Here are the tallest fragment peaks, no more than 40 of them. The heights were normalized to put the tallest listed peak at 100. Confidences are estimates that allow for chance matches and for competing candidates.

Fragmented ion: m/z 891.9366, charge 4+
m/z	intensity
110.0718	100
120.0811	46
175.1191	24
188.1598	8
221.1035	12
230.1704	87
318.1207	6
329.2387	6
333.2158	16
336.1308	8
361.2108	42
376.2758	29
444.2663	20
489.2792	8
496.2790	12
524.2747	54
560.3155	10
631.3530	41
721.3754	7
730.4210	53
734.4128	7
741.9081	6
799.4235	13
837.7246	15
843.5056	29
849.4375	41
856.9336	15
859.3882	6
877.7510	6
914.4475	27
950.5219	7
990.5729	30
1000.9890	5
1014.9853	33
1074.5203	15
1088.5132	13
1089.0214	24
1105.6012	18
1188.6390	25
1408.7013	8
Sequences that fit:
- [+229.1629]-MYPIDFEK[+229.1629]DDDSNFHM[+15.9949]DFIVAASNLR, 0.99
PTMs: a TMT 6/10/11-plex tag on the N-terminus, a TMT 6/10/11-plex tag on K8 and oxidation on M16
Intensity explained: 83%
Bond coverage: 18 of 25
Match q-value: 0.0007
Measured neutral mass: 3563.717 Da
Order not fixed by the main ion series: P3-I4, F6-K8, S12-N13, H15-M16, S23-L25
Fragment ions:
110.0718  immonium H
230.1704  whole tag
524.2747  b2
730.4210  y7
120.0811  immonium F
361.2108  b1
631.3530  y6
849.4375  b5
1014.9853  b13^2
990.5729  y9
843.5056  y8
914.4475  b11^2
1188.6390  y11-CH4SO
1089.0214  b14^2 M+1
175.1191  y1
1105.6012  y10
333.2158  a1
856.9336  b10^2
1088.5132  b14^2
799.4235  b9^2
496.2790  a2
560.3155  y5
489.2792  y4
734.4128  b4
741.9081  b8^2

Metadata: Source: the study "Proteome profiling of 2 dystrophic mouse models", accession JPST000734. Derived from Mus musculus. The digesting enzyme was trypsin. Mass spectrometer Q Exactive, fragmentation HCD.